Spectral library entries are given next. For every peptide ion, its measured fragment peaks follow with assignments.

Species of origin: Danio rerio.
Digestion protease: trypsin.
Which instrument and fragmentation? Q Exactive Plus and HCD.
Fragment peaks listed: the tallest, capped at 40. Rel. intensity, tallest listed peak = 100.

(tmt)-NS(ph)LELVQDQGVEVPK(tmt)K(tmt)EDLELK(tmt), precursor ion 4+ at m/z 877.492
  120.079(19)
  136.074(7)
  230.169(25) = whole tag
  248.180(26)
  376.274(19) = y(1)
  391.738(21)
  413.233(7) = b(2)-H3PO4
  440.264(100)
  489.358(6) = y(2)
  572.395(7)
  632.348(6)
  645.418(10)
  685.417(7)
  731.483(12) = y(4)
  753.332(6) = b(4)
  767.129(8) = y(14) 3+
  782.469(8)
  848.747(6)
  848.994(6)
  852.996(33) = precursor-H3PO4 4+
  853.247(52) = precursor-H3PO4 4+ M+1
  857.500(11)
  857.750(15)
  857.999(13)
  866.417(8) = b(5)
  873.486(8)
  879.521(21)
  894.063(17) = y(9) 2+
  906.917(8)
  907.414(10)
  927.632(7)
  965.485(6) = b(6)
  976.404(7)
  1008.118(8) = y(11) 2+
  1084.615(7)
  1086.167(6) = y(13) 2+
  1089.499(9)
  1264.591(8)
  1265.092(15)
  1314.079(9)
Certainty: secure